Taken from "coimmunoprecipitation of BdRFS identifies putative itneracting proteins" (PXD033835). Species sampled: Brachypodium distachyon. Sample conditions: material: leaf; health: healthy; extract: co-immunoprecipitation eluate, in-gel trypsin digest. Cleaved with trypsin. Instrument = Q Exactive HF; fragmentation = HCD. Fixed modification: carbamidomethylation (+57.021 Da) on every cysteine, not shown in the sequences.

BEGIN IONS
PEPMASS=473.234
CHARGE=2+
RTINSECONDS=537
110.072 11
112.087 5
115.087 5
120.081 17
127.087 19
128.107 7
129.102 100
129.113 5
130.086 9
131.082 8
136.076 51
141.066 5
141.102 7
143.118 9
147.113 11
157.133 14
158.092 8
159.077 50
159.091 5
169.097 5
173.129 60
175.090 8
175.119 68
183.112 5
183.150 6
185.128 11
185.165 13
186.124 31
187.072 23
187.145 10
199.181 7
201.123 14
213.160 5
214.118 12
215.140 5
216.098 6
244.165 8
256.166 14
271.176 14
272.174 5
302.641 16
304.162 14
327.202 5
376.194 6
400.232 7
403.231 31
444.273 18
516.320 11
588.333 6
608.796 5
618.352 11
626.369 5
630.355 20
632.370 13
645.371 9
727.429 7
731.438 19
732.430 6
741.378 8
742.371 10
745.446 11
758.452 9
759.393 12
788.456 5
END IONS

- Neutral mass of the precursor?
  The expression (m/z − 1.00728) × 2 evaluates to 944.453 Da.

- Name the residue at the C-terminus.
  Arginine, R.

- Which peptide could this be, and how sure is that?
  DAENIVER (99%)

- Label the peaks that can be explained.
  {"imm R-NH3": 112.087, "imm R": 129.113, "y1-NH3": 158.092, "a2": 159.077, "y1": 175.119, "b2": 187.072, "y2": 304.162, "int. NIV": 327.202, "y3": 403.231, "y4": 516.320, "y5": 630.355, "y6-NH3": 742.371, "y6": 759.393}

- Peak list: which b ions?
  b2.